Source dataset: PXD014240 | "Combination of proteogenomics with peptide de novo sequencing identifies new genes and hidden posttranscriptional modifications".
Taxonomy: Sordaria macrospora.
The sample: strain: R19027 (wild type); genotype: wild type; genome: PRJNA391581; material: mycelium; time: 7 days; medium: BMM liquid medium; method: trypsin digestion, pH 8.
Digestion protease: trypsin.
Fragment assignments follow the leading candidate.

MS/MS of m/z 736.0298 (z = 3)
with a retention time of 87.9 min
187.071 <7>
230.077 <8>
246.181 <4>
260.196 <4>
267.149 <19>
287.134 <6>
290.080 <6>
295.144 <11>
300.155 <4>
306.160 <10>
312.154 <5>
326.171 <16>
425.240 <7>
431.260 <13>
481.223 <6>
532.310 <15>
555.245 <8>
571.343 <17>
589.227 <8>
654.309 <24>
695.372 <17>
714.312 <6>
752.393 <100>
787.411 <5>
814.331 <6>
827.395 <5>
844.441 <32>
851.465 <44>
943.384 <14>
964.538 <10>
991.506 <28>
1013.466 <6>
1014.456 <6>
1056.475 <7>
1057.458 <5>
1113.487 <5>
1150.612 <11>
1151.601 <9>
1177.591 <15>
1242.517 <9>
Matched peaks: y2 = 246.181; y4 = 431.260; y5 = 532.310; y6 = 695.372; y7 = 752.393; y8 = 851.465; y9 = 964.538; y11 = 1150.612; b2 = 230.077; b5 = 555.245; b6 = 654.309; b7 = 814.331; b8 = 943.384; b9 = 1056.475; b10 = 1113.487; b11 = 1242.517; internal GE = 187.071; internal TGQ = 287.134; internal C[+57.0215]E = 290.080; internal EIG = 300.155; internal DPL = 326.171; internal PLDV = 425.240; internal PLDVC[+57.0215]E = 714.312
Best candidate: NDPLDVC[+57.0215]EIGELVGYTGQVK, probability 0.99
Modified residues: carbamidomethylation on C7
Formula: C95H152N24O34S
Monoisotopic mass: 2205.0623 Da
Share of listed intensity explained: 65%
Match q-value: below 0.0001
Taxon: Sordaria macrospora
Neutral mass: 2205.068 Da
Residues the ladder does not order: N1-D2, P3-D5, G17-Q18, V19-K20